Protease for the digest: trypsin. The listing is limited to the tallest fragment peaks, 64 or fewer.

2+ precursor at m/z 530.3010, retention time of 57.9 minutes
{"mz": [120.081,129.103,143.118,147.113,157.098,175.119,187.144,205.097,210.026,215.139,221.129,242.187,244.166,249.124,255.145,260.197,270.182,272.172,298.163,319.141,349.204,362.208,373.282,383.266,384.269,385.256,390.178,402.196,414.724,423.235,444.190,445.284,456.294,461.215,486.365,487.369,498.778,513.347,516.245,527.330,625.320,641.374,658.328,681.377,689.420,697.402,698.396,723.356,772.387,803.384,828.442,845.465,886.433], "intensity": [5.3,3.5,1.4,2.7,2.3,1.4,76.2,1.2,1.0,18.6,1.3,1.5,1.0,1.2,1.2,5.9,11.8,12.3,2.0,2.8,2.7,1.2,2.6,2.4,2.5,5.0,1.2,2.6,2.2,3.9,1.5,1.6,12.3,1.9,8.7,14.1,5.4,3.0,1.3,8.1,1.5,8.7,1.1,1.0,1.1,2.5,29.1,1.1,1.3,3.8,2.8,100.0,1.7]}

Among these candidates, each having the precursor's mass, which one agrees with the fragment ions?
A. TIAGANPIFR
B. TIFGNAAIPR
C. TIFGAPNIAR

Chosen: B (TIFGNAAIPR). Matching the b and y ions to the spectrum gives 5 for A, 11 for B and 7 for C.

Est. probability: 0.99
Annotated peaks:
845.465 y8
187.144 a2
698.396 y7
215.139 b2
272.172 y2
456.294 y4
641.374 y6
527.330 y5
120.081 immonium F
385.256 y3
423.235 y8(2+)
319.141 int. FGN
828.442 y8-17
414.724 y8-17(2+)
175.119 y1
516.245 b5-17
362.208 b3
205.097 int. FG
255.145 y2-17
390.178 int. FGNA